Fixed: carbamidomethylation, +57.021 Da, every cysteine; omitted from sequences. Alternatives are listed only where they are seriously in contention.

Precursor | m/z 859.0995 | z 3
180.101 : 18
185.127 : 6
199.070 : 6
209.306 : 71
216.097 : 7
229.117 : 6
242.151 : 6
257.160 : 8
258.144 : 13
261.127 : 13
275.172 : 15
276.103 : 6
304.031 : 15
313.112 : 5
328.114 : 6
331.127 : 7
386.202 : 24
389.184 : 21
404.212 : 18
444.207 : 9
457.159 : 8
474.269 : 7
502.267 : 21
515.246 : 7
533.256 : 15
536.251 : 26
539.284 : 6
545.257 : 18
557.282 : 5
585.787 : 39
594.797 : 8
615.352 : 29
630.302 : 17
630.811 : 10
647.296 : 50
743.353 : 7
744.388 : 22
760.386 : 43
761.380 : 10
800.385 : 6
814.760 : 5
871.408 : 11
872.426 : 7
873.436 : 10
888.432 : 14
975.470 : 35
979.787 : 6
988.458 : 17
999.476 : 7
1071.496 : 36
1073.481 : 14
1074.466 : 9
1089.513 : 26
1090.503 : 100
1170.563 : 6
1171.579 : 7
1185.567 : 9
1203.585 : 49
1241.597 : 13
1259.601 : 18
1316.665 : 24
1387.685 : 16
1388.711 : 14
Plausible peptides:
1. LM(ox)QLLEEDTVAILDSQLNEEQK (secure, 99%)
Modified residues: oxidation on M2 | Calculated monoisotopic mass: 2574.2735 Da | Share of listed intensity explained: 68% | Backbone bonds with an ion: 19 of 21 | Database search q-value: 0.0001 | From protein: Nucleoside-triphosphatase 2 (NTP1, Q27895) | Residues: 152-173 | Order not fixed by the main ion series: L1-M2, Q21-K22
Labelled peaks:
180.101 : 18 none
185.127 : 6 internal-AI
199.070 : 6 none
209.306 : 71 none
216.097 : 7 internal-SQ
229.117 : 6 internal-LD
242.151 : 6 internal-QL
257.160 : 8 y2-H2O
258.144 : 13 y2-NH3
261.127 : 13 b2
275.172 : 15 y2
276.103 : 6 none
304.031 : 15 none
313.112 : 5 none
328.114 : 6 none
331.127 : 7 none
386.202 : 24 y3-H2O
389.184 : 21 b3
404.212 : 18 y3
444.207 : 9 internal-LDSQ
457.159 : 8 none
474.269 : 7 a4
502.267 : 21 b4
515.246 : 7 y4-H2O
533.256 : 15 y4
536.251 : 26 none
539.284 : 6 none
545.257 : 18 none
557.282 : 5 none
585.787 : 39 none
594.797 : 8 none
615.352 : 29 b5
630.302 : 17 none
630.811 : 10 none
647.296 : 50 y5
743.353 : 7 y6-NH3
744.388 : 22 b6
760.386 : 43 y6
761.380 : 10 none
800.385 : 6 none
814.760 : 5 none
871.408 : 11 y7-NH3
872.426 : 7 none
873.436 : 10 b7
888.432 : 14 y7
975.470 : 35 y8
979.787 : 6 none
988.458 : 17 b8
999.476 : 7 none
1071.496 : 36 b9-H2O
1073.481 : 14 y9-NH3
1074.466 : 9 none
1089.513 : 26 b9
1090.503 : 100 y9
1170.563 : 6 b10-H2O
1171.579 : 7 none
1185.567 : 9 y10-H2O
1203.585 : 49 y10
1241.597 : 13 b11-H2O
1259.601 : 18 b11
1316.665 : 24 y11
1387.685 : 16 y12
1388.711 : 14 none

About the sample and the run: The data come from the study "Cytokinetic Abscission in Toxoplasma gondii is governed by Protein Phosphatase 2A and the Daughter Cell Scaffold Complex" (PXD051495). Taxon: Toxoplasma gondii. Proteolytic enzyme: trypsin. Recorded on Q Exactive HF.